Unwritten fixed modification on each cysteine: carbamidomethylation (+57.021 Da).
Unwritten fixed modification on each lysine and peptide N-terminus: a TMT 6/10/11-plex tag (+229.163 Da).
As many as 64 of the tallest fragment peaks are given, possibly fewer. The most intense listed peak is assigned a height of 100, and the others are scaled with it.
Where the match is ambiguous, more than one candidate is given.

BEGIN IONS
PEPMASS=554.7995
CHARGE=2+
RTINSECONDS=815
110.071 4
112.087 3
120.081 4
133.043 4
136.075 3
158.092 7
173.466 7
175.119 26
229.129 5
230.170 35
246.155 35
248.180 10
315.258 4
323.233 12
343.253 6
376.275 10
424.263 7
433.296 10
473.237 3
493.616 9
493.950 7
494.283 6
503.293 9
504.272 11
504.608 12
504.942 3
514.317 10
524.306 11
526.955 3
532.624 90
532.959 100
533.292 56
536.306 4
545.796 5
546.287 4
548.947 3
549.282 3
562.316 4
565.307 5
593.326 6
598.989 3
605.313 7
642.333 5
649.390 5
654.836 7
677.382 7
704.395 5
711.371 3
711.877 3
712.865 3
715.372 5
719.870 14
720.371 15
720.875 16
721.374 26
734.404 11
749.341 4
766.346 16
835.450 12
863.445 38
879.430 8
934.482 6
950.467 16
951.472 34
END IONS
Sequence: LGNYGEAR
Reliability: 99%
Other possibilities: nothing close
Mods: only the fixed ones; Elemental formula: C45[13C]4H78N13[15N]O15; Theoretical neutral mass: 1107.5876 Da; Precursor error: -2.8 ppm; Explained intensity: 29%; Bond coverage: 6 of 7; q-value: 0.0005; Precursor neutral mass: 1107.584 Da; Order taken from the database: G2-N3
Ions assigned:
112.09  R-17 immonium
136.08  Y immonium
158.09  y1-17
175.12  y1
229.13  y2-17
230.17  intact tag
246.16  y2
315.26  a1
343.25  b1
514.32  b3
545.80  parent-18^2
546.29  parent-17^2
649.39  a4
677.38  b4
734.40  b5
766.35  y7
835.45  a6
863.45  b6
934.48  b7

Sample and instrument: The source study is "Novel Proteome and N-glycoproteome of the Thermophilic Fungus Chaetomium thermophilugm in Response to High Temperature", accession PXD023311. Source organism: Thermochaetoides thermophila. Experimental condition: strain: CGMCC 3.17990; material: mycelium; medium: CCM medium; time: 3 days growth; temperature: 30, 50 and 55 °C mixed in one TMT set; fraction: 2. The proteins had been digested by trypsin. Acquired on Q Exactive Plus with HCD.